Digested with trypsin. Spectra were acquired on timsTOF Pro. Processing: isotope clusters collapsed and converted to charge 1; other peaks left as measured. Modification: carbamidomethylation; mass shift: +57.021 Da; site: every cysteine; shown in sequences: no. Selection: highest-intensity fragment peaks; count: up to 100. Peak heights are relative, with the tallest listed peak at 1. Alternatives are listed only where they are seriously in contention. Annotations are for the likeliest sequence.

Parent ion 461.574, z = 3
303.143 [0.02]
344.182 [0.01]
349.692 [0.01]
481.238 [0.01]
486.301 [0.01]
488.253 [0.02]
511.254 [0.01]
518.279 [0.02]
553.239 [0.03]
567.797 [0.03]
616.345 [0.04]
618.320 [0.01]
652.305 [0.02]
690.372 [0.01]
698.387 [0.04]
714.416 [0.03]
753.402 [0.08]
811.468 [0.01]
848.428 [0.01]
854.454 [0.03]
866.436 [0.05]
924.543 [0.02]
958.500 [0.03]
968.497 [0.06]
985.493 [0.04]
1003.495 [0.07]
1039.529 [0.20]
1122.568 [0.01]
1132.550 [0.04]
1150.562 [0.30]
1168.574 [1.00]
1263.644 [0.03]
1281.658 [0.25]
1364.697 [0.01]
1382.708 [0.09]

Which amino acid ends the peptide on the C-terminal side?
F, phenylalanine.

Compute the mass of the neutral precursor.
A neutral mass of 1381.700 Da follows from (m/z − 1.00728) × 3.

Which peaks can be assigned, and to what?
y2 +HF	303.143
y4 +VK(hib)	616.345
y5 +H	753.402
y6 +T	854.454
y7 +N	968.497
y8 +A	1039.529
y9 +E	1168.574
y10 +L	1281.658
b3 +TLE	344.182
b8	866.436
y9-H2O	1150.562
y10-H2O	1263.644
b5-H2O	511.254
b8-H2O	848.428
p	1382.708

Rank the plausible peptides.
{"TLEANTHVK(hib)HF": 0.90}

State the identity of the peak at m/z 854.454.
Ion y6 is the peak at m/z 854.454: the last 6 residues (THVKHF), charge 1+.

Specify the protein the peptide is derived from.
Tropomodulin-3 (Tmod3, Q9JHJ0), residues 222 to 232.

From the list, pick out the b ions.
b3 and b8.

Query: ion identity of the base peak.
At m/z 1168.574 the ion is y9, which denotes the last 9 residues (EANTHVKHF), charge 1+.